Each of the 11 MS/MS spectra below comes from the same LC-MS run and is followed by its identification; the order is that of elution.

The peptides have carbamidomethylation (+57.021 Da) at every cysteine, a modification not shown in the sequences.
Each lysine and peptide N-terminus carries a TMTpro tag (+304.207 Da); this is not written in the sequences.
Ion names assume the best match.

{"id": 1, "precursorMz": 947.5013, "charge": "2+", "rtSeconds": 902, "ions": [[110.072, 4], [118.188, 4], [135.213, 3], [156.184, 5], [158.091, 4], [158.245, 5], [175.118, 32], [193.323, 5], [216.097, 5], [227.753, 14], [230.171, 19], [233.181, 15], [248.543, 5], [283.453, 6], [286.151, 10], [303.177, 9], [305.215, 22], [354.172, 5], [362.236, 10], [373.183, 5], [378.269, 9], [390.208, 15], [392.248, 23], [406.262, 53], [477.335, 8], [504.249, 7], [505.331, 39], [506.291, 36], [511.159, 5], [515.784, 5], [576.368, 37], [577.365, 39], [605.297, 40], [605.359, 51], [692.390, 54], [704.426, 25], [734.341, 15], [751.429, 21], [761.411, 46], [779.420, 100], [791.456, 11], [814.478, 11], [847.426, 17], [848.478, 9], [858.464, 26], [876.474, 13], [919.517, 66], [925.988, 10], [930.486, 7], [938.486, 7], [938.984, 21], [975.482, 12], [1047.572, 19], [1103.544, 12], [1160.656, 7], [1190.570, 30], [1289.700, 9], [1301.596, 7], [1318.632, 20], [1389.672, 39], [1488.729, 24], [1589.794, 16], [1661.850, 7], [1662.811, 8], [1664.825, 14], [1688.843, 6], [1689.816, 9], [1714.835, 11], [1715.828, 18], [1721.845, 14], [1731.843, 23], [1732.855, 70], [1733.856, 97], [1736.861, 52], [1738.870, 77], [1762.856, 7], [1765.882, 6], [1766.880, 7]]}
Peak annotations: 158.09 -> y1-NH3; 175.12 -> y1; 286.15 -> y2-NH3; 303.18 -> y2; 305.22 -> intact tag; 373.18 -> y3-NH3; 378.27 -> a1; 390.21 -> y3; 406.26 -> b1; 477.34 -> a2; 504.25 -> y4; 505.33 -> b2; 576.37 -> b3; 605.30 -> y5; 704.43 -> b4; 734.34 -> y6; 791.46 -> b5; 847.43 -> y7; 919.52 -> b6; 938.49 -> parent-H2O++; 938.98 -> parent-NH3++; 975.48 -> y8; 1047.57 -> b7; 1103.54 -> y9; 1160.66 -> b8; 1190.57 -> y10; 1289.70 -> b9; 1301.60 -> y11-NH3; 1318.63 -> y11; 1389.67 -> y12; 1488.73 -> y13
Peptide: TVAQSQQLETNSQR
How sure: 99%
Other contenders: n/a

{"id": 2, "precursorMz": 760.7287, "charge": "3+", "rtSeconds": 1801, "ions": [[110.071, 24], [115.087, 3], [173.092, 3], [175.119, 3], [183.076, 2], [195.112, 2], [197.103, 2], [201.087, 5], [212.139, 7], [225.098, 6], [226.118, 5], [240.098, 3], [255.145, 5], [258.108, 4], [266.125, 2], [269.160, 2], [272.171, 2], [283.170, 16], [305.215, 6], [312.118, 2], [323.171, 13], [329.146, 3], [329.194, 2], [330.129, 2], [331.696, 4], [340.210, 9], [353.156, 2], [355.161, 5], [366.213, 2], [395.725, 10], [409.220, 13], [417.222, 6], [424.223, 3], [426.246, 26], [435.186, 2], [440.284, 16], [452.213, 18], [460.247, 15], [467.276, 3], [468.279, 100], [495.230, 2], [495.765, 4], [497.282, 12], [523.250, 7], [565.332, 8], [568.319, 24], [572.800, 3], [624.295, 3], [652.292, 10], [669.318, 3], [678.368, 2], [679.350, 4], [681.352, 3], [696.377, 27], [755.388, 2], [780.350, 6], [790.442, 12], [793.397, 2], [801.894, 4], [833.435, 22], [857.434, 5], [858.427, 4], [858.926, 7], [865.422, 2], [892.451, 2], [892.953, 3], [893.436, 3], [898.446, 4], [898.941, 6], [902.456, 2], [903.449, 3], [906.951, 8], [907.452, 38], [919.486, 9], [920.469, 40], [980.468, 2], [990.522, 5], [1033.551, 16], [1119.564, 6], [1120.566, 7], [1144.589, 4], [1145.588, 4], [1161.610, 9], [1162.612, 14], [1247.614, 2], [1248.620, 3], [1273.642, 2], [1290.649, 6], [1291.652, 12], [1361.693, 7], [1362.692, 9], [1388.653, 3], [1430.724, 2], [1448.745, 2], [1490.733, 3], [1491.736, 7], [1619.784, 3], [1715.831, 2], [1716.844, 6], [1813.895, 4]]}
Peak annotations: 110.07 -> imm(H); 173.09 -> EA-CO internal; 175.12 -> y1; 183.08 -> EA-H2O internal; 195.11 -> PP internal; 197.10 -> SH-CO internal; 201.09 -> EA internal; 225.10 -> SH internal; 226.12 -> PQ internal; 240.10 -> QE-H2O internal; 255.15 -> y2-NH3; 258.11 -> QE internal; 266.13 -> HQ internal; 272.17 -> y2; 305.22 -> intact tag; 312.12 -> EAE-H2O internal; 323.17 -> PPQ internal; 329.15 -> QEA internal; 329.19 -> y3; 330.13 -> EAE internal; 353.16 -> SHQ internal; 355.16 -> PQE internal; 409.22 -> y4-NH3; 417.22 -> y8++; 426.25 -> y4; 440.28 -> a1; 452.21 -> PPQE internal; 468.28 -> b1; 497.28 -> y5; 523.25 -> PPQEA internal; 565.33 -> b2; 568.32 -> y6; 572.80 -> y11-NH3++; 652.29 -> PPQEAE internal; 679.35 -> y7-NH3; 681.35 -> y13++; 696.38 -> y7; 790.44 -> b4; 833.44 -> y8; 858.43 -> y16++; 892.45 -> b13++; 892.95 -> b13++ iso1; 898.45 -> y17-NH3++; 898.94 -> y17-NH3++ iso1; 902.46 -> b5-NH3; 903.45 -> y9-NH3; 906.95 -> y17++; 919.49 -> b5; 920.47 -> y9; 990.52 -> b6; 1033.55 -> y10; 1119.56 -> b7; 1120.57 -> b7 iso1; 1144.59 -> y11-NH3; 1145.59 -> y11-NH3 iso1; 1161.61 -> y11; 1247.61 -> b8; 1248.62 -> b8 iso1; 1290.65 -> y12; 1361.69 -> y13; 1362.69 -> y13 iso1; 1430.72 -> b10-NH3; 1490.73 -> y14; 1715.83 -> y16
Peptide: YPPQEAEQLSHQAAPGPR
How sure: 99%
Other contenders: n/a

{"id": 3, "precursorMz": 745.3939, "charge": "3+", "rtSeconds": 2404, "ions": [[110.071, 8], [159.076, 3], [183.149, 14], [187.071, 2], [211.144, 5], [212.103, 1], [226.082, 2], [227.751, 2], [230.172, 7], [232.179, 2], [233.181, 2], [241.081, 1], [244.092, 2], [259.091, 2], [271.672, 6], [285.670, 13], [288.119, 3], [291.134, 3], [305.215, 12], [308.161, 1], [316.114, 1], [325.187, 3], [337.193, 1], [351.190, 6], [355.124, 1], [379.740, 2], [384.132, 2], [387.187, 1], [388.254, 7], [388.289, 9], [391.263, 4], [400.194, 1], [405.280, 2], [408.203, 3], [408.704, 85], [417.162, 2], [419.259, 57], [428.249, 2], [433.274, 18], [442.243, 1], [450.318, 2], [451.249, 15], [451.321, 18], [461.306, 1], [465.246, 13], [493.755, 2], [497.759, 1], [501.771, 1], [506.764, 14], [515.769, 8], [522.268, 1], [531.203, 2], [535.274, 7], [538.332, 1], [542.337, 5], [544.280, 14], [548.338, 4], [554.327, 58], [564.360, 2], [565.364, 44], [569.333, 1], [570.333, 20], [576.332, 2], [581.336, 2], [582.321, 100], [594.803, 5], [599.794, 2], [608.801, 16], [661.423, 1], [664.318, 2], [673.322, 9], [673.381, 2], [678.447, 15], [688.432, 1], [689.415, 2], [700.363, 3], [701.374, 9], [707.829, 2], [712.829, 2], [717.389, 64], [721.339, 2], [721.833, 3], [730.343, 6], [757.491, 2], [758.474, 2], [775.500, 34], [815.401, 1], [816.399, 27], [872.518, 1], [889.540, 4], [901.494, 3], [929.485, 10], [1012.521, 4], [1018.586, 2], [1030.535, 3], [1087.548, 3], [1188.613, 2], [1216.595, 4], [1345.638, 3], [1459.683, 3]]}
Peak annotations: 110.07 -> imm(H); 159.08 -> TG internal; 183.15 -> PL-CO internal; 187.07 -> GE internal; 211.14 -> PL internal; 212.10 -> NP internal; 226.08 -> EN-H2O internal; 241.08 -> EE-H2O internal; 244.09 -> EN internal; 259.09 -> EE internal; 285.67 -> b2++; 288.12 -> TGE internal; 305.22 -> intact tag; 316.11 -> GEE internal; 325.19 -> NPL internal; 351.19 -> b3++; 379.74 -> y4-NH3++; 384.13 -> HMD internal; 387.19 -> DITG internal; 388.25 -> y4++; 400.19 -> b4-NH3++; 405.28 -> a1; 408.70 -> b4++; 417.16 -> TGEE internal; 433.27 -> b1; 451.32 -> y1; 465.25 -> b5++; 506.76 -> b6-H2O++; 515.77 -> b6++; 535.27 -> b7-H2O++; 542.34 -> a2; 544.28 -> b7++; 548.34 -> y2-NH3; 565.36 -> y2; 570.33 -> b2; 599.79 -> b8-H2O++; 608.80 -> b8++; 661.42 -> y3-NH3; 664.32 -> b9-H2O++; 673.32 -> b9++; 673.38 -> a3; 678.45 -> y3; 701.37 -> b3; 721.34 -> b10-H2O++; 721.83 -> b10-NH3++; 730.34 -> b10++; 757.49 -> y4-H2O; 758.47 -> y4-NH3; 775.50 -> y4; 816.40 -> b4; 872.52 -> y5-NH3; 889.54 -> y5; 901.49 -> a5; 929.49 -> b5; 1012.52 -> b6-H2O; 1018.59 -> y6; 1030.54 -> b6; 1087.55 -> b7; 1216.60 -> b8; 1345.64 -> b9; 1459.68 -> b10
Peptide: QHMDITGEENPLNK
How sure: 99%
Other contenders: n/a

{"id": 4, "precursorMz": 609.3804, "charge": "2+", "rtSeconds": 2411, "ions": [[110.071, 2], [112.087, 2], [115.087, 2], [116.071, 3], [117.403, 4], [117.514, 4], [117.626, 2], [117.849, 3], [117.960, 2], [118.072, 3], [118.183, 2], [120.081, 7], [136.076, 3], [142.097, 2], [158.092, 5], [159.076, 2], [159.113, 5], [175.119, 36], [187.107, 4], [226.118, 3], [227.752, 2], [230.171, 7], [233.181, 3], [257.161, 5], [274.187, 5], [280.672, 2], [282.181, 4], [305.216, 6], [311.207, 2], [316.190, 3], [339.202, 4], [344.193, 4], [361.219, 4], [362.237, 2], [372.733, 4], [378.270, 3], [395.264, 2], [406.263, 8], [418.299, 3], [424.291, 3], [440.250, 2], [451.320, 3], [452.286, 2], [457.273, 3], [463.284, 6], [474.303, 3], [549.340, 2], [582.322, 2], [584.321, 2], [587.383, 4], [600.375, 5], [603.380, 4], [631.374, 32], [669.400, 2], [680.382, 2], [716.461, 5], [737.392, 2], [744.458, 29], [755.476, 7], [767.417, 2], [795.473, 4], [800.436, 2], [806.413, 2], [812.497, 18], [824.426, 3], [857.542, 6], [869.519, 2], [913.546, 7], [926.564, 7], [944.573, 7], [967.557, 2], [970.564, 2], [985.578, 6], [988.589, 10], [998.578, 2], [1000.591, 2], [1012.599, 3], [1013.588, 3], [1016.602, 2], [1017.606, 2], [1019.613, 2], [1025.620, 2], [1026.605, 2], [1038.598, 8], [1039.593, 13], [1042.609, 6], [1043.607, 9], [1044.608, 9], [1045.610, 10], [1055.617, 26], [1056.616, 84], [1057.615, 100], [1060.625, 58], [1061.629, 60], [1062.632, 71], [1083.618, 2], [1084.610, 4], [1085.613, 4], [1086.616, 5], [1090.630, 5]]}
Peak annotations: 112.09 -> imm(R-NH3); 158.09 -> y1-NH3; 175.12 -> y1; 226.12 -> GPA internal; 257.16 -> y2-NH3; 274.19 -> y2; 282.18 -> PAL internal; 305.22 -> intact tag; 339.20 -> GPAL internal; 344.19 -> y3-NH3; 361.22 -> y3; 378.27 -> a1; 395.26 -> PALL internal; 406.26 -> b1; 457.27 -> y4-NH3; 463.28 -> b2; 474.30 -> y4; 587.38 -> y5; 600.38 -> parent-H2O++; 603.38 -> a4; 631.37 -> b4; 716.46 -> a5; 744.46 -> b5; 755.48 -> y7; 795.47 -> y8-NH3; 812.50 -> y8; 857.54 -> b6; 926.56 -> b7-H2O; 944.57 -> b7
Peptide: TGPALLSVR
How sure: 99%
Other contenders: n/a

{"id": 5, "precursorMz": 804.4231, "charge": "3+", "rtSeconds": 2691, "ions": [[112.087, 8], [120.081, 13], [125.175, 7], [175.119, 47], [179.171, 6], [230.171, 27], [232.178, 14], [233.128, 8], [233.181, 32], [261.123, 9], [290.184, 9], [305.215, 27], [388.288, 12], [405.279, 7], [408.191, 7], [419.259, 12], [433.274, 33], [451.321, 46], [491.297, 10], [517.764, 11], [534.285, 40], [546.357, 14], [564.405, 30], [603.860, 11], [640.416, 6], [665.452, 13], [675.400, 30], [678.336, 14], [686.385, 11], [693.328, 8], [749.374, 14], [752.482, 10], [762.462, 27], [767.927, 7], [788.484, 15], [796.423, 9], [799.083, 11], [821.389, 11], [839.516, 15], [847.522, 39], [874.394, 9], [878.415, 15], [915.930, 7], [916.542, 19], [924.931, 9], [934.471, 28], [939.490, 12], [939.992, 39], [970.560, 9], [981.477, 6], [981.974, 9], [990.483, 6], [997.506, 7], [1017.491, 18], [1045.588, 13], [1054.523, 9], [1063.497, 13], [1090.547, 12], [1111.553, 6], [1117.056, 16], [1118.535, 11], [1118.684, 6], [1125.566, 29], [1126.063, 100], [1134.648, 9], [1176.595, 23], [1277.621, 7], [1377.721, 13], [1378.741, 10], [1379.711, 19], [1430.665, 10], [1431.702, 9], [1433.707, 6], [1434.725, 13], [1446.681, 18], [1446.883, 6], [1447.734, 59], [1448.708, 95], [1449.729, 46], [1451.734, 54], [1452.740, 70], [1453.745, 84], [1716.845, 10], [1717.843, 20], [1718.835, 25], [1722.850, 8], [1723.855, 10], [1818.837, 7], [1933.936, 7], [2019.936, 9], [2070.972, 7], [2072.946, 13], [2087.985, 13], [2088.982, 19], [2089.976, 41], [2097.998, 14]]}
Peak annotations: 112.09 -> imm(R-NH3); 120.08 -> imm(F); 305.22 -> intact tag; 419.26 -> b1; 451.32 -> y1; 517.76 -> b7++; 534.29 -> b2; 564.41 -> y2; 665.45 -> y3; 678.34 -> b4; 749.37 -> b5; 752.48 -> y4; 821.39 -> b12-H2O++; 839.52 -> y5; 878.42 -> b6; 915.93 -> b14-NH3++; 939.49 -> y14++; 970.56 -> y6; 1017.49 -> b7-NH3; 1277.62 -> b9-NH3
Peptide: NDGSAERPYFMSSTLK
How sure: 99%
Other contenders: n/a

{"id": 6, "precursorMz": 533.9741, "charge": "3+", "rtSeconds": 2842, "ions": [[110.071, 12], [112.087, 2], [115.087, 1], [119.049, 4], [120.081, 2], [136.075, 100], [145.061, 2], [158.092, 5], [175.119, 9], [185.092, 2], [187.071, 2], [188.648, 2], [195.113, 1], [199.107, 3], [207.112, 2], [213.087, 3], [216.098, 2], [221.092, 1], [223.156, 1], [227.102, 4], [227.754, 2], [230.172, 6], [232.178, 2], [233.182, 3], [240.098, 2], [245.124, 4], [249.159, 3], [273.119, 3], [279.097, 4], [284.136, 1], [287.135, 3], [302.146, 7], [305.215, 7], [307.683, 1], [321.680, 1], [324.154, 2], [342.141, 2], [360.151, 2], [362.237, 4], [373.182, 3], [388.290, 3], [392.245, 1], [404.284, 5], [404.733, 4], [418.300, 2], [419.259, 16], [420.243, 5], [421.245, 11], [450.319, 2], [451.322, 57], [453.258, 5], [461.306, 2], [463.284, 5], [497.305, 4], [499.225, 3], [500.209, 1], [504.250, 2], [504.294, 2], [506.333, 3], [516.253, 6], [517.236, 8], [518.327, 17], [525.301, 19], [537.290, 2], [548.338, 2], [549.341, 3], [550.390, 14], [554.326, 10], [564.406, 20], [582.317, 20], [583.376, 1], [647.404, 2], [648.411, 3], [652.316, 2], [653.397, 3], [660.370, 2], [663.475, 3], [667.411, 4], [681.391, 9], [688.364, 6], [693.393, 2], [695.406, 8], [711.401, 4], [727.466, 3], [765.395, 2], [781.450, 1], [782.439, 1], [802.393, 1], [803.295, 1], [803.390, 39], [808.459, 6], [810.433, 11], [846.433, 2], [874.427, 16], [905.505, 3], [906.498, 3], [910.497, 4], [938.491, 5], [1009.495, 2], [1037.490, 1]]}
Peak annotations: 136.08 -> imm(Y); 305.22 -> intact tag; 324.15 -> PPE internal; 404.73 -> y4++; 419.26 -> b1; 451.32 -> y1; 453.26 -> y5++; 554.33 -> a2; 582.32 -> b2; 667.41 -> a3; 693.39 -> y3-H2O; 695.41 -> b3; 711.40 -> y3; 808.46 -> y4; 905.51 -> y5
Peptide: NYLPPEMK
How sure: 98%
Other contenders: n/a

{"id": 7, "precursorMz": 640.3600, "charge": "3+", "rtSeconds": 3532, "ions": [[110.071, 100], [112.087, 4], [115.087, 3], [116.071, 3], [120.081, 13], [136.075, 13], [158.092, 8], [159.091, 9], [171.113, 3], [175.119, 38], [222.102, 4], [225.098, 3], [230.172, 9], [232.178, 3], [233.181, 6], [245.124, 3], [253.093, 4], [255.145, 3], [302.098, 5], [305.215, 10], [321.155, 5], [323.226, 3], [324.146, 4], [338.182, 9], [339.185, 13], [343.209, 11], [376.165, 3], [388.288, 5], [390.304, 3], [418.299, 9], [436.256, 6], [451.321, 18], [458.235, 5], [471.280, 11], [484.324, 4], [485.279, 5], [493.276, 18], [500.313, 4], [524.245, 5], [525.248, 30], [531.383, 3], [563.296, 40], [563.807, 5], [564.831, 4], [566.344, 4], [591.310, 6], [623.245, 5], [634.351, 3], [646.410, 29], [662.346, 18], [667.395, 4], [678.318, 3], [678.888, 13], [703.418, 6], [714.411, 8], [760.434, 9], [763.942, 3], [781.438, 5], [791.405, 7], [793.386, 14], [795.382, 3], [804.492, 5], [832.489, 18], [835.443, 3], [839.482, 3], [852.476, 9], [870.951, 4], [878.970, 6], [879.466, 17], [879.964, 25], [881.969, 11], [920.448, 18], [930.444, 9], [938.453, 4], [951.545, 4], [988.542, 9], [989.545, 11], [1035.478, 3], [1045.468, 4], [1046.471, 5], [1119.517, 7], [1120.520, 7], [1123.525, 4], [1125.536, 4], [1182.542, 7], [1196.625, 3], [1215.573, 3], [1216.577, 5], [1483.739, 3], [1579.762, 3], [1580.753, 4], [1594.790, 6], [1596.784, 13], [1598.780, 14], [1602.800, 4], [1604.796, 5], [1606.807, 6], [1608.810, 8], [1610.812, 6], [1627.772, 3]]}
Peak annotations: 112.09 -> imm(R-NH3); 120.08 -> imm(F); 158.09 -> y1-NH3; 175.12 -> y1; 245.12 -> y2-NH3; 305.22 -> intact tag; 376.17 -> y3-NH3; 500.31 -> b3++; 563.30 -> y5; 564.83 -> b4++; 634.35 -> parent-H2O+++; 678.32 -> y6; 678.89 -> b6++; 714.41 -> b7++; 763.94 -> b8++; 791.41 -> y7; 920.45 -> y8; 1035.48 -> y9; 1182.54 -> y10
Peptide: KFDELDAVMSR
How sure: 99%
Other contenders: n/a

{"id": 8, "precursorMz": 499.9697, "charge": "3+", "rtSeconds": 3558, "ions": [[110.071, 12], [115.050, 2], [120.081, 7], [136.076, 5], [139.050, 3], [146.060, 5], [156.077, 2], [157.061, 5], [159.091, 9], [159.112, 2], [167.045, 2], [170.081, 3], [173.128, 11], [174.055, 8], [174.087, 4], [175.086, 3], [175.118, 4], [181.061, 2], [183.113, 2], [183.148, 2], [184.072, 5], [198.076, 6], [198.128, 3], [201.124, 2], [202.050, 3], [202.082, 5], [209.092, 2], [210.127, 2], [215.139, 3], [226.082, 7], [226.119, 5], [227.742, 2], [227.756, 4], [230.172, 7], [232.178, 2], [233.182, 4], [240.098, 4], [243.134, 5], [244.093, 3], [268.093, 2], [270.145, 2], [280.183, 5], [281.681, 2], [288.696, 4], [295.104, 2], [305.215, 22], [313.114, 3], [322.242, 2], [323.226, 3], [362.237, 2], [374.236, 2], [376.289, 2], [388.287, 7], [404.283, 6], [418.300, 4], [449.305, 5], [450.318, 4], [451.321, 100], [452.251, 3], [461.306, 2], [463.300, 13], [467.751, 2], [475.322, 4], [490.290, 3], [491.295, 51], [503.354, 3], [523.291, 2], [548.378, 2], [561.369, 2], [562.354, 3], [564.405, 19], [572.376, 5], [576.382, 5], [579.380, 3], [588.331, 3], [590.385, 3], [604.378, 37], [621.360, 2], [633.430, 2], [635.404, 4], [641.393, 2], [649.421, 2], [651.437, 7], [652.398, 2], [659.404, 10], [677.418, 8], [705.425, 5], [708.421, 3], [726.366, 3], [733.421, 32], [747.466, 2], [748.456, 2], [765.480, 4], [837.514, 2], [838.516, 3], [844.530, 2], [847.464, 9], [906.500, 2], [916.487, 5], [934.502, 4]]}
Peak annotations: 159.09 -> imm(W); 173.13 -> SL-CO internal; 174.09 -> NS-CO internal; 183.11 -> SL-H2O internal; 184.07 -> NS-H2O internal; 201.12 -> SL internal; 202.08 -> NS internal; 215.14 -> LE-CO internal; 226.08 -> EN-H2O internal; 243.13 -> LE internal; 244.09 -> EN internal; 305.22 -> intact tag; 374.24 -> y4-H2O++; 451.32 -> y1; 463.30 -> a1; 491.30 -> b1; 564.41 -> y2; 576.38 -> a2; 604.38 -> b2; 633.43 -> y3-H2O; 651.44 -> y3; 705.43 -> a3; 733.42 -> b3; 747.47 -> y4-H2O; 748.46 -> y4-NH3; 765.48 -> y4; 847.46 -> b4; 906.50 -> a5; 916.49 -> b5-H2O; 934.50 -> b5
Peptide: WLENSLK
How sure: 99%
Other contenders: n/a

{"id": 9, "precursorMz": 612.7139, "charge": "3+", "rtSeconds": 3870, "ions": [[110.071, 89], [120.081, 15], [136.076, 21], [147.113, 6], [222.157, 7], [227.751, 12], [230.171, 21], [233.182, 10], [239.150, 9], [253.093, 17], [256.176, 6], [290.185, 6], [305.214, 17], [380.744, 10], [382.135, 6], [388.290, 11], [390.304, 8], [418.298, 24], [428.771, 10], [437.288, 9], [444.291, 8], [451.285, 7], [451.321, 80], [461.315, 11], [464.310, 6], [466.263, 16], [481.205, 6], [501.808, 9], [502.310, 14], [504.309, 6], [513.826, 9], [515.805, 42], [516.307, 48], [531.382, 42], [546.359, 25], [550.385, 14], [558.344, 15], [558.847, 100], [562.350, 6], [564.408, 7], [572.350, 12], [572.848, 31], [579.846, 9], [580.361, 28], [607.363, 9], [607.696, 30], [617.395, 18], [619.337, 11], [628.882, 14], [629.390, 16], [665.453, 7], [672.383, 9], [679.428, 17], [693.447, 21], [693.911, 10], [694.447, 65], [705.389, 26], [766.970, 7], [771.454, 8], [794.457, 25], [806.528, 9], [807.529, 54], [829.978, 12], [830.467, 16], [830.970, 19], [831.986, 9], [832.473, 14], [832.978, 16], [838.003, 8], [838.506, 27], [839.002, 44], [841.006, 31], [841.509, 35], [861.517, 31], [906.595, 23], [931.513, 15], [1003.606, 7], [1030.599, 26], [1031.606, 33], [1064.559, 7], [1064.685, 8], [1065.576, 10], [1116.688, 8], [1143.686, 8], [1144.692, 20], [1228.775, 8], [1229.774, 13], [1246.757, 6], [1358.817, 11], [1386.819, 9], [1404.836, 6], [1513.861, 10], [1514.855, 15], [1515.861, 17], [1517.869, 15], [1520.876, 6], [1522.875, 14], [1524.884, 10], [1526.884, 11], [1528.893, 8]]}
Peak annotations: 305.21 -> intact tag; 451.29 -> b5++; 451.32 -> y1; 461.32 -> b1; 515.81 -> b6++; 516.31 -> b6++ iso1; 562.35 -> y2-H2O; 572.35 -> b7++; 580.36 -> y2; 628.88 -> b8++; 629.39 -> b8++ iso1; 672.38 -> b3-NH3; 693.45 -> y3; 771.45 -> b4-NH3; 806.53 -> y4; 1030.60 -> b6; 1031.61 -> b6 iso1; 1143.69 -> b7
Peptide: RPMVIEIIEK
How sure: 99%
Other contenders: n/a

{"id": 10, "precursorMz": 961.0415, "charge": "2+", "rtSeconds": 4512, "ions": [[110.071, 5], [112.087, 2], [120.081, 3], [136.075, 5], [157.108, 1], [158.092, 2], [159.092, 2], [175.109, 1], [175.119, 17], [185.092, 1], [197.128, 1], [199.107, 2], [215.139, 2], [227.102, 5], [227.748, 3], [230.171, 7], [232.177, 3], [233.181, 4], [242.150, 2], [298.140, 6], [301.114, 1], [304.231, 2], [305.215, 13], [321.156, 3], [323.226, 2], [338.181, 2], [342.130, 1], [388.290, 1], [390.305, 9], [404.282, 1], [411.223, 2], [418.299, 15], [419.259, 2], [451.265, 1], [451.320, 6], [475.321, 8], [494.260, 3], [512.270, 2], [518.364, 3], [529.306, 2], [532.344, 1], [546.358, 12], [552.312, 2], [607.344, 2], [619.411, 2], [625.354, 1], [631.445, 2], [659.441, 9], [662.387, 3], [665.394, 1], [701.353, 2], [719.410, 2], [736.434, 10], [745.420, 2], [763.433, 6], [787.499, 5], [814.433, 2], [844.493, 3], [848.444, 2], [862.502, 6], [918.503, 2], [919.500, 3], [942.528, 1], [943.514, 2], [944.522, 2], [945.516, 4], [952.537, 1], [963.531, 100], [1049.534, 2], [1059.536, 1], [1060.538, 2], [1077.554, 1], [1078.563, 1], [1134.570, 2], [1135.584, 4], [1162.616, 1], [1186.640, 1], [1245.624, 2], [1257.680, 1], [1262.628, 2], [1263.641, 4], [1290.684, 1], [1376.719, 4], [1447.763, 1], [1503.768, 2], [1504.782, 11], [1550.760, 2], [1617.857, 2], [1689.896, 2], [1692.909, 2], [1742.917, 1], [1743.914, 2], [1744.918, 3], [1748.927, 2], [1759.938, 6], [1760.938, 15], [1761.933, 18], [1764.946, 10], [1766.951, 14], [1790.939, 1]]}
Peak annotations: 112.09 -> imm(R-NH3); 136.08 -> imm(Y); 157.11 -> y1-H2O; 158.09 -> y1-NH3; 175.12 -> y1; 242.15 -> GAL internal; 298.14 -> PEA internal; 301.11 -> QGD internal; 305.22 -> intact tag; 321.16 -> y2-NH3; 338.18 -> y2; 342.13 -> DPE internal; 390.31 -> a1; 411.22 -> PEAL internal; 418.30 -> b1; 451.27 -> y3; 475.32 -> b2; 512.27 -> PEALT internal; 518.36 -> a3; 546.36 -> b3; 552.31 -> y4; 625.35 -> PEALTL internal; 631.45 -> a4; 659.44 -> b4; 665.39 -> y5; 719.41 -> y6-NH3; 736.43 -> y6; 787.50 -> b5; 848.44 -> y7-NH3; 942.53 -> b7-NH3; 944.52 -> y8-H2O; 1059.54 -> y9-H2O; 1060.54 -> y9-NH3; 1077.55 -> y9; 1078.56 -> y9 iso1; 1134.57 -> y10; 1245.62 -> y11-NH3; 1262.63 -> y11; 1503.77 -> y14
Peptide: LGALQGDPEALTLYR
How sure: 99%
Other contenders: n/a

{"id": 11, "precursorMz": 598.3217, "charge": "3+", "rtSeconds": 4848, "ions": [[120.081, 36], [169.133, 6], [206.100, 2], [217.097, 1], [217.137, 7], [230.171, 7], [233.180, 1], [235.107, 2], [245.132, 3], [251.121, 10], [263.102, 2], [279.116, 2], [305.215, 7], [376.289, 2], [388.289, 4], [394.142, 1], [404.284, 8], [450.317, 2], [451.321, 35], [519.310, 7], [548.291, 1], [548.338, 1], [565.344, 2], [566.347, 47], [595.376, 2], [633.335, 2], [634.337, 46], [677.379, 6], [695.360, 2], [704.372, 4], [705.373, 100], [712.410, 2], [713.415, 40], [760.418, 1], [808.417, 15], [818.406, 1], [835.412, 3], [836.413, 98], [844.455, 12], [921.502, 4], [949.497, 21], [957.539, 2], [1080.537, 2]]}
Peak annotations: 120.08 -> imm(F); 217.14 -> ML-CO internal; 235.11 -> FD-CO internal; 245.13 -> ML internal; 251.12 -> MF-CO internal; 263.10 -> FD internal; 279.12 -> MF internal; 305.22 -> intact tag; 376.29 -> a1; 394.14 -> MFD internal; 404.28 -> b1; 451.32 -> y1; 519.31 -> b2; 548.34 -> y2-H2O; 566.35 -> y2; 634.34 -> b3; 677.38 -> a4; 705.37 -> b4; 713.42 -> y3; 808.42 -> a5; 818.41 -> b5-H2O; 836.41 -> b5; 844.46 -> y4; 921.50 -> a6; 949.50 -> b6; 957.54 -> y5; 1080.54 -> b7
Peptide: VDDAMLMFDK
How sure: 99%
Other contenders: n/a

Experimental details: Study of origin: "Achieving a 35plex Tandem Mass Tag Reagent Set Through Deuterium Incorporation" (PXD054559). Origin (species): Homo sapiens. Sample conditions: material: cells. Enzymatic digestion was performed using trypsin. Fragmentation method: HCD.